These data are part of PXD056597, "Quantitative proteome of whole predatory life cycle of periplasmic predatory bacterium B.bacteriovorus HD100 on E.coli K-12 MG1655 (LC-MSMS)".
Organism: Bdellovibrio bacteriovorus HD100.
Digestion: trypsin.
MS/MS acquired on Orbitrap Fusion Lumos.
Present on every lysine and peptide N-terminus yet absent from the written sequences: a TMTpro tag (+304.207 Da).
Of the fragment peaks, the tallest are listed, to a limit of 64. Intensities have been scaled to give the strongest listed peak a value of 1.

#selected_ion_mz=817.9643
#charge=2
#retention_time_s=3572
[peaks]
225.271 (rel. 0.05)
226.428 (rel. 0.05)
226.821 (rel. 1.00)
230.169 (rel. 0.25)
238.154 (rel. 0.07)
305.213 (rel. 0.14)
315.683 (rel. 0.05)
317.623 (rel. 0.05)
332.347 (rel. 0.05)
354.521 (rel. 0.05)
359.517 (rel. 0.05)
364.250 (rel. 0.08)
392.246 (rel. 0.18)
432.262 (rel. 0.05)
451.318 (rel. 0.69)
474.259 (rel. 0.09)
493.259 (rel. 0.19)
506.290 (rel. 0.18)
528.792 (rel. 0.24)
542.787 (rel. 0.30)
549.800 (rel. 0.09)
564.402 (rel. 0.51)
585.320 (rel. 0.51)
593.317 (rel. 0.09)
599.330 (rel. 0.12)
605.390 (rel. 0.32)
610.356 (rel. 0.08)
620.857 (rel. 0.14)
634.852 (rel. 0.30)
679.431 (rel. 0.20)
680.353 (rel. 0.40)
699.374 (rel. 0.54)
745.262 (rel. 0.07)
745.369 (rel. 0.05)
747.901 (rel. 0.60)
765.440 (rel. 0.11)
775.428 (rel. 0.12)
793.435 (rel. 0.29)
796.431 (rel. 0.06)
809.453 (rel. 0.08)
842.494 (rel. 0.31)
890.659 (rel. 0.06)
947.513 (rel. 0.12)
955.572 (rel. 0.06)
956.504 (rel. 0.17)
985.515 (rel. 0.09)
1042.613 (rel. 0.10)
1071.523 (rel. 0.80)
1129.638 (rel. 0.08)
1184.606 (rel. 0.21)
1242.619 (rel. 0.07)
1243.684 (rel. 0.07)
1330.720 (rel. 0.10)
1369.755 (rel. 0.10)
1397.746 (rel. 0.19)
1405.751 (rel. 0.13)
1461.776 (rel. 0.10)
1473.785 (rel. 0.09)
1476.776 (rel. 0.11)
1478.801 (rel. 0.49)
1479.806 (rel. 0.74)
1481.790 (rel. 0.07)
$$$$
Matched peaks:
y1 451.318
y2 564.402
y3 679.431
y4 842.494
y5 955.572
y6 1042.613
y7 1129.638
y8 1243.684
b1 392.246
b2 506.290
b3 593.317
b4 680.353
b5 793.435
b6 956.504
b7 1071.523
b8 1184.606
b5-18 775.428
a1 364.250
a5 765.440
precursor-17^2 809.453
cleaved tag 305.213
Assignment: SNSSIYDIK
Conf.: 0.99
Mods: only the fixed ones
Intensity explained: 38%
Bond coverage: 8 of 8
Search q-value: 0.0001
From protein: Outer membrane protein beta-barrel domain-containing protein (Bd1815, Q6MM32)
Location: 52-60
Protein's organism: Bdellovibrio bacteriovorus